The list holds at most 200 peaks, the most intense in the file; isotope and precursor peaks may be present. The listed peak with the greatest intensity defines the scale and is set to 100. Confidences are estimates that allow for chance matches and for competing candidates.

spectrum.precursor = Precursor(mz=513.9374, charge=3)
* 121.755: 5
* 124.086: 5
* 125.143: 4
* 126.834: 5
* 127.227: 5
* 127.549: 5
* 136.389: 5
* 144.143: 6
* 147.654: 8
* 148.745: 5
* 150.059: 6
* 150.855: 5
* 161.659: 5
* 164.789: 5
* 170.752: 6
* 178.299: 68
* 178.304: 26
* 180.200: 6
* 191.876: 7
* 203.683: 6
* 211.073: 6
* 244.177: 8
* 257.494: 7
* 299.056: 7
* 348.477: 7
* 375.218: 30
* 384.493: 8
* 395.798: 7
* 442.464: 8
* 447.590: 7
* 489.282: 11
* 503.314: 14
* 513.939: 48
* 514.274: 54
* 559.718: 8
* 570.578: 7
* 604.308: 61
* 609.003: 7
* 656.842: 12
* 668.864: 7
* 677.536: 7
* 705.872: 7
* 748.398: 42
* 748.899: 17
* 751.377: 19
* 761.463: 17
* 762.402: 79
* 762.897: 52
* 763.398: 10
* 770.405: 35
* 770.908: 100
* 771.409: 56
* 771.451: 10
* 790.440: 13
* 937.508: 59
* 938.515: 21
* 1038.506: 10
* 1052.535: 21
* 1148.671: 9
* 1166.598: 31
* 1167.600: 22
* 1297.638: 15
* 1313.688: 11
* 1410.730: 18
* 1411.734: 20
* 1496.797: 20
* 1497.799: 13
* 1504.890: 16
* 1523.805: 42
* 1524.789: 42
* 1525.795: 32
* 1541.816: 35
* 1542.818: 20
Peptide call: NLPFDFTWKMLK
Confidence in the match: fairly high
PTMs: none
Share of listed intensity explained: 35%
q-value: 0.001
Source protein: Heterogeneous nuclear ribonucleoprotein M (HNRNPM, P52272)
Fragment annotation: 244.177 -> z2 | 375.218 -> z3 | 489.282 -> c4 | 503.314 -> z4 | 513.939 -> precursor^3 | 514.274 -> precursor^3 iso1 | 604.308 -> c5 | 705.872 -> c11^2 | 770.405 -> precursor^2 | 790.440 -> z6 | 937.508 -> z7 | 938.515 -> z7+H | 1038.506 -> c8 | 1052.535 -> z8 | 1166.598 -> c9 | 1167.600 -> c9 iso1 | 1297.638 -> c10 | 1410.730 -> c11 | 1411.734 -> c11 iso1

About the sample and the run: The sample is from Homo sapiens. Sample conditions: strain: U2OS; material: cells; genotype: HPF1 knockout; treatment: hydrogen peroxide; dose: 2 mM; time: 10 min; extract: nuclear soluble fraction, mono-ADP-ribose peptide enrichment. enzyme=trypsin. For these measurements the instrument was Orbitrap Fusion Lumos and fragmentation was done by ETD.